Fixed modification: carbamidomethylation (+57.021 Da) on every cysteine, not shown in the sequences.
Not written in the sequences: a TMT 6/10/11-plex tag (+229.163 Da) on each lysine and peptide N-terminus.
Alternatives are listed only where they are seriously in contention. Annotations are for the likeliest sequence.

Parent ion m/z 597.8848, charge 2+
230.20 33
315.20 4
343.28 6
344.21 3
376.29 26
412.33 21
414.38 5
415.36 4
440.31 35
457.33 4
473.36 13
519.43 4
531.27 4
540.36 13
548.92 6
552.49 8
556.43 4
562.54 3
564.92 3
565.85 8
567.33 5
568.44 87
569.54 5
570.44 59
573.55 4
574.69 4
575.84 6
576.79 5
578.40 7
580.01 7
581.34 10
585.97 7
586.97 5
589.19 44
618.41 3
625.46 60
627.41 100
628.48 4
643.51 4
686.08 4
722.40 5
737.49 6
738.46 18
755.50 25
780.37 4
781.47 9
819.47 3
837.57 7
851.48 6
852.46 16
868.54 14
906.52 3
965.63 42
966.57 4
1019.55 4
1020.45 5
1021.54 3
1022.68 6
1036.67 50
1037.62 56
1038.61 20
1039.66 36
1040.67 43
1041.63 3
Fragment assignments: 627.41 [y4+], 568.44 [b3+], 625.46 [b4+], 570.44 [y3+], 589.19 [p-H2O++], 440.31 [b2+], 376.29 [y1+], 755.50 [y5+], 412.33 [a2+], 738.46 [y5-NH3+], 868.54 [y6+], 540.36 [a3+], 473.36 [y2+], 552.49 [y3-H2O+], 737.49 [y5-H2O+], 851.48 [y6-NH3+], 569.54 [b3+ isotope], 722.40 [b5+], 628.48 [y4+ isotope], 819.47 [b6+]
Candidates:
- PLQGPPK: 99%
Precursor mass error: +1.1 ppm
Cleavages seen: 6 of 6
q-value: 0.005
Source protein: Chromodomain-helicase-DNA-binding protein 8 (CHD8, Q9HCK8)
Location: 1698-1704
Protein's organism: Homo sapiens

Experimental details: Sample organism: Homo sapiens. Urea lysis, reduction/alkylation, methanol/chloroform precipitation, LysC/trypsin digestion, TMT 11-plex labelling, high-pH reversed-phase fractionation into 24 pooled fractions; nanoLC 190 min gradient on Orbitrap Fusion Lumos. Conditions of this sample: run type: fraction series; strain: Jurkat; material: cells; health: T-cell acute lymphoblastic leukemia cell line; time: 4 hours; tmt channels: vehicle (DMSO) x3, ALV1 1 µM, ALV2 1 µM; fraction: 8. Proteins were subjected to digestion with trypsin. Instrument: Orbitrap Fusion Lumos, CID. Fragment m/z values are accurate only to about 0.5.